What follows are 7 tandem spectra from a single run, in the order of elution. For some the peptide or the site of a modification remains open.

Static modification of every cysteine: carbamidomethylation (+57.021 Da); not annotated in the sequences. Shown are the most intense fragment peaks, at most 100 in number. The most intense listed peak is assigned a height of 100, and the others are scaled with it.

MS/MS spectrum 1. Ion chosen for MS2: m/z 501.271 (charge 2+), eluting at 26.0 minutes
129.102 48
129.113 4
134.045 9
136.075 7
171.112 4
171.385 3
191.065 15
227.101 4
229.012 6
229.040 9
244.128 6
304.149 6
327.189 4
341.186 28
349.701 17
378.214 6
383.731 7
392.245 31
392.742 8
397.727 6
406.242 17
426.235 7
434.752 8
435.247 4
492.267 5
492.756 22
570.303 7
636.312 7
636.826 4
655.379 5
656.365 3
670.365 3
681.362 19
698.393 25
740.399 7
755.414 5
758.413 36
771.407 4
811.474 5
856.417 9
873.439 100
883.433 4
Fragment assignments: R immonium 129.11; y_1 134.05; int IG 171.11; y_2 191.07; b_2-NH3 227.10; b_2 244.13; y_3 304.15; b_6-NH3(2+) 341.19; b_6(2+) 349.70; b_7-NH3(2+) 397.73; b_7(2+) 406.24; b_8-NH3(2+) 426.24; b_8(2+) 434.75; p-H2O(2+) 492.27; p-NH3(2+) 492.76; b_6-NH3 681.36; b_6 698.39; y_7-H2O 740.40; y_7 758.41; b_7 811.47; y_8-NH3 856.42; y_8 873.44
First choice: KDGRLQIGD
How sure: 95%
Intensity explained: 67%; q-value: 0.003; Observed mass: 1000.527 Da

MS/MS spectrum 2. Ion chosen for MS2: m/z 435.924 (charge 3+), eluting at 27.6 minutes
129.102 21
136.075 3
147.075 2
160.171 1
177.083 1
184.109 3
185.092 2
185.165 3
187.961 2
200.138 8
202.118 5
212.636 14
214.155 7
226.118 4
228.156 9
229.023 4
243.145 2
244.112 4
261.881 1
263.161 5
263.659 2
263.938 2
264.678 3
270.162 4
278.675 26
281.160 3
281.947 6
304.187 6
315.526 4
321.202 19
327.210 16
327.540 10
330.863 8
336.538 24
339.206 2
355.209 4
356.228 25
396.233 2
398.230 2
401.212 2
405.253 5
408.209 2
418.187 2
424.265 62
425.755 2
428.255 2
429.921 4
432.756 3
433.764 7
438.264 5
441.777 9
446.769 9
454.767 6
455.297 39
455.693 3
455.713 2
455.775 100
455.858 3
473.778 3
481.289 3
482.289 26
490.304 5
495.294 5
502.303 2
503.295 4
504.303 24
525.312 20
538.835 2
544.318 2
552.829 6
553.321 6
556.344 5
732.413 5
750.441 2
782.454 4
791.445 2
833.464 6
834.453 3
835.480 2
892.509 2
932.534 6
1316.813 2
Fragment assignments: no ion series assigned
First choice: no peptide assigned
Observed mass: 1304.750 Da

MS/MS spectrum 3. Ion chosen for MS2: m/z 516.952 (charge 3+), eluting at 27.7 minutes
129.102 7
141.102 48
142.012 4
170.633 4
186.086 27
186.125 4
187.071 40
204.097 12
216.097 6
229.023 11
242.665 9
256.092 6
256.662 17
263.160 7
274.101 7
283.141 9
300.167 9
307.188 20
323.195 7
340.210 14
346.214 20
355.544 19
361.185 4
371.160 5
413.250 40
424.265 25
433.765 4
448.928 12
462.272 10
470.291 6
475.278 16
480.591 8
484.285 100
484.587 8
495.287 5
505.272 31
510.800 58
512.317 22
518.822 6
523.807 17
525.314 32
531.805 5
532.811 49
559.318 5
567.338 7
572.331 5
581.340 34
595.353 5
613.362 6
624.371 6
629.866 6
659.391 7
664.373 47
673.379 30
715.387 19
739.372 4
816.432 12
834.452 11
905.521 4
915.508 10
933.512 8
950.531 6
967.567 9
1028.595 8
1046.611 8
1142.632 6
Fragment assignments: no ion series assigned
First choice: no peptide assigned
Observed mass: 1547.834 Da

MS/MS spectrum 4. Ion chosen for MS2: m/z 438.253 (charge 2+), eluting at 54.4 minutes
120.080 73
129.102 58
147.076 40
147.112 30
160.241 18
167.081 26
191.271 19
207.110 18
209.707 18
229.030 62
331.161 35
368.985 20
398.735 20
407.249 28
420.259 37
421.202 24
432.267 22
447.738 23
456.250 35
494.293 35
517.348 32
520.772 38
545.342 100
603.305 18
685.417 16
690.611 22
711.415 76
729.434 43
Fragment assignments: F immonium 120.08; y_2 147.08; y_4 331.16; b_4 432.27; a_5 517.35; b_5 545.34; b_7-H2O 711.42; b_7 729.43
First choice: KVGFLPSAG
How sure: 75%
Close rivals: other [25%]
Observed mass: 874.491 Da

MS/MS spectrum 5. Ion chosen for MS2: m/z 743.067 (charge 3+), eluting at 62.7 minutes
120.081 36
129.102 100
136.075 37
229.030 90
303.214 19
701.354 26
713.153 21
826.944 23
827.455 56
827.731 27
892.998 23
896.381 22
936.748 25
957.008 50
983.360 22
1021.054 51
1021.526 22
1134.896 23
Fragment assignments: no ion series assigned
First choice: no peptide assigned
Observed mass: 2226.179 Da

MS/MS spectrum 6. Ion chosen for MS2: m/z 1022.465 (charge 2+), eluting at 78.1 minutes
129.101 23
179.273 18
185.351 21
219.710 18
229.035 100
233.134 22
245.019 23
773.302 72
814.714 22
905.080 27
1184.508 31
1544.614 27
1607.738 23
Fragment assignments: b_7 773.30; b_10 1184.51
First choice: KDDANNDPQWSEEQLIAA
How sure: 60%
Close rivals: other [40%]
Observed mass: 2042.915 Da

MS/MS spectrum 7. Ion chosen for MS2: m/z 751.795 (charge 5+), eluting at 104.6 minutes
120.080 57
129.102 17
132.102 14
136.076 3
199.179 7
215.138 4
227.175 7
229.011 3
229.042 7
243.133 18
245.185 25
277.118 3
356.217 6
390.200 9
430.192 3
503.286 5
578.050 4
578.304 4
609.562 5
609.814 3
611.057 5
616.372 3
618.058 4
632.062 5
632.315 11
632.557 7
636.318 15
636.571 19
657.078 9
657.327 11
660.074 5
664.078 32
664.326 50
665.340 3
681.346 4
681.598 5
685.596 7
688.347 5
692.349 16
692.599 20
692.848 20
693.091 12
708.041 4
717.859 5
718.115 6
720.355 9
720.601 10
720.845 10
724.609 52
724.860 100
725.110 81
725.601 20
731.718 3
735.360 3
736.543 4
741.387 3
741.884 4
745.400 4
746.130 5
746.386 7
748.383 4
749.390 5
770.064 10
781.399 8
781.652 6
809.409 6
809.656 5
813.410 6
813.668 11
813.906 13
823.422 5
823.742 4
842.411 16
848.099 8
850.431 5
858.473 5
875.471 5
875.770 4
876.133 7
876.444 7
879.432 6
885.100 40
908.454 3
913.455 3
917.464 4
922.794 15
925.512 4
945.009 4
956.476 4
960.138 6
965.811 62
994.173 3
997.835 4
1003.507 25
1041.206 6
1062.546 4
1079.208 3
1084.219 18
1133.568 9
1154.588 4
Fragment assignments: F immonium 120.08; y_1 132.10; Y immonium 136.08; y_2-H2O 227.18; y_2 245.19; int LEI 356.22; int LEF 390.20; b_4 430.19; int ILEF 503.29; y_5-H2O 616.37; b_19(3+) 708.04; b_20(3+) 731.72; p-NH3(5+) 748.38; b_21(3+) 770.06; b_7-H2O 781.40; b_23(3+) 842.41; b_24(3+) 885.10; b_25(3+) 922.79; b_26(3+) 965.81; b_27(3+) 1003.51; b_28(3+) 1041.21; b_29(3+) 1084.22; b_21(2+) 1154.59
First choice: KGEDVNRTLEGGRKPLHYAADCGQLEILEFLLL
How sure: 90%
Intensity explained: 30%; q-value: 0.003; Observed mass: 3753.939 Da

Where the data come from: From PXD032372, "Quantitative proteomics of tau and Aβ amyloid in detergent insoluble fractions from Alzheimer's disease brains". This sample is of Homo sapiens origin. The sample: material: frontal cortex; clinical group: Alzheimer's disease. Proteins were cut into peptides with Lys-N. Which instrument and fragmentation? Orbitrap Eclipse and HCD.